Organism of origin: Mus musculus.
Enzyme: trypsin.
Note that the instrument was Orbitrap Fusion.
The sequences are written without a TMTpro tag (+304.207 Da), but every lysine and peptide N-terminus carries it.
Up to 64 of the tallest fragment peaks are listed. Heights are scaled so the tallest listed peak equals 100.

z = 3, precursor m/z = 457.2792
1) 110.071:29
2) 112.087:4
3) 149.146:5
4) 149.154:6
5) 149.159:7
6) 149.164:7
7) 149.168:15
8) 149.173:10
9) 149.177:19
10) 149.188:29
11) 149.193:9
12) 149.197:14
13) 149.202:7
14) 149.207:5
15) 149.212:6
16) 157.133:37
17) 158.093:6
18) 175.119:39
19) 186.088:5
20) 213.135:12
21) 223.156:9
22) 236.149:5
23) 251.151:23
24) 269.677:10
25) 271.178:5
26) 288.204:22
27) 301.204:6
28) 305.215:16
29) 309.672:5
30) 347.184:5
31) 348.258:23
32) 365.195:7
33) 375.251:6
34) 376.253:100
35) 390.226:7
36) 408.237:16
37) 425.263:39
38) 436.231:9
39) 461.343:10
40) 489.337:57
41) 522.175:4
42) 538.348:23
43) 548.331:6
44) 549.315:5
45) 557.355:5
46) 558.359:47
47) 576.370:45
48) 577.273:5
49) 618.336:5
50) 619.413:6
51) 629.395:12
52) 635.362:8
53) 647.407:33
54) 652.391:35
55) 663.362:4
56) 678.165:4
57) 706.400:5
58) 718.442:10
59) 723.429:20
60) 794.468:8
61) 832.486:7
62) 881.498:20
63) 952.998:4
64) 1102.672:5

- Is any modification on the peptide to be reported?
  Modifications to report: none.

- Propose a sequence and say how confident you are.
  AISAANLHLR 99%

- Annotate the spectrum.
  {"376.253": "b1", "489.337": "b2", "558.359": "b3-18", "576.370": "b3", "425.263": "y3", "175.119": "y1", "652.391": "y5", "647.407": "b4", "110.071": "H immonium", "538.348": "y4", "251.151": "internal LH", "348.258": "a1", "288.204": "y2", "881.498": "y8", "723.429": "y6", "408.237": "y3-17", "305.215": "whole tag", "629.395": "b4-18", "213.135": "y3^2+", "461.343": "a2", "269.677": "y4^2+", "718.442": "b5", "223.156": "internal LH-28", "436.231": "internal ANLH", "794.468": "y7", "635.362": "y5-17", "365.195": "internal NLH", "832.486": "b6", "619.413": "a4", "158.093": "y1-17", "706.400": "y6-17", "186.088": "internal AN", "271.178": "y2-17", "112.087": "R-17 immonium"}